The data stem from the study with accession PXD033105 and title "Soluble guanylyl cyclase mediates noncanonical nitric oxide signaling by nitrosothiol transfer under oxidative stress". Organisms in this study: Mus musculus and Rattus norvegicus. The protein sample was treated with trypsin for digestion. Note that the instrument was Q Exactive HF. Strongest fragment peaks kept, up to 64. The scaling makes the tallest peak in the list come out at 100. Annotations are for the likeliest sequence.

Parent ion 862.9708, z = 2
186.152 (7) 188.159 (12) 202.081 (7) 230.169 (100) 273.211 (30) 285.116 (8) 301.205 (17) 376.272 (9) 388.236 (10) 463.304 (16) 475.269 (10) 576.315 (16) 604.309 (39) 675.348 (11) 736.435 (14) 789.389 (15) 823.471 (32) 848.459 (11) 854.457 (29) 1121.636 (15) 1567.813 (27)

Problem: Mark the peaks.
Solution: y1 376.272, y2 463.304, y5 736.435, y6 823.471, y9 1121.636, b1 301.205, b2 388.236, b3 475.269, b4 604.309, b5 675.348, b6 789.389, a1 273.211, a4 576.315, precursor-NH3++ 854.457, intact tag 230.169

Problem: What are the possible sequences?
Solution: (+229.16)-ASSEANISSSVSK(+229.16)
Probability correct: 99%

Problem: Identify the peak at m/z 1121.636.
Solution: The m/z 1121.636 peak is y9, meaning the last 9 residues (ANISSSVSK), charge 1+.

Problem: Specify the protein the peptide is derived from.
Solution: CDKN2A-interacting protein (Cdkn2aip, Q5U2X0, Rattus norvegicus), residues 317 to 329.

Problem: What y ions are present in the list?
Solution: y1, y2, y5, y6 and y9.

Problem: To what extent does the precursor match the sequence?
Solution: Using the theoretical m/z of 862.9752, one obtains an error of -5.1 ppm.